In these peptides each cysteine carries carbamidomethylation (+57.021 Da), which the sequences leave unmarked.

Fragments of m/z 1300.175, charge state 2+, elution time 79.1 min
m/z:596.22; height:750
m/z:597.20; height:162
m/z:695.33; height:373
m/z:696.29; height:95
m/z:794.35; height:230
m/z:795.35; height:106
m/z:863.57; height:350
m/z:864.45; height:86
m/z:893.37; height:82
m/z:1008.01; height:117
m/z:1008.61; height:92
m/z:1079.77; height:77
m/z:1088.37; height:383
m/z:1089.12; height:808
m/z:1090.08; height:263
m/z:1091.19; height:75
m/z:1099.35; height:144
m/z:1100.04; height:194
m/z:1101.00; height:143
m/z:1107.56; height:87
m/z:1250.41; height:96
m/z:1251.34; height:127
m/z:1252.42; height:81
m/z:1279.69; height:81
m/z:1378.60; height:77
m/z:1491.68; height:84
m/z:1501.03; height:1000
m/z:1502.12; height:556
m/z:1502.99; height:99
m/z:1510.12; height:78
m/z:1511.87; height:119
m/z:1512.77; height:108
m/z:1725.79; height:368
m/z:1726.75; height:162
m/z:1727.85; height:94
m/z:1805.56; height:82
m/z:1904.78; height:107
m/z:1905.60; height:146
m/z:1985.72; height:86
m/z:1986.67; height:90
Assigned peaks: 596.22 is y6; 597.20 is y6 M+1; 695.33 is y7; 696.29 is y7 M+1; 794.35 is y8; 795.35 is y8 M+1; 893.37 is y9; 1378.60 is y14; 1491.68 is y15; 1805.56 is b18; 1904.78 is b19; 1905.60 is b19 M+1; 1985.72 is b20-H2O; 1986.67 is b20-H2O M+1
Proposed sequence: SFNGTSQLADSLQ(deam)GADLVVVPAGVPR
ID confidence: 0.20
Other contenders: SFN(deam)GTSQLADSLQGADLVVVPAGVPR (0.05)
Positional isomers that this scan does not fully resolve.
Measured neutral mass: 2598.335 Da

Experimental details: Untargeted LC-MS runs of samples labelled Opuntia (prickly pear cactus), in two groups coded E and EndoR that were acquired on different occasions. Cleavage enzyme: trypsin. Fragmentation was done with CID. Fragment tolerance: 0.5 m/z.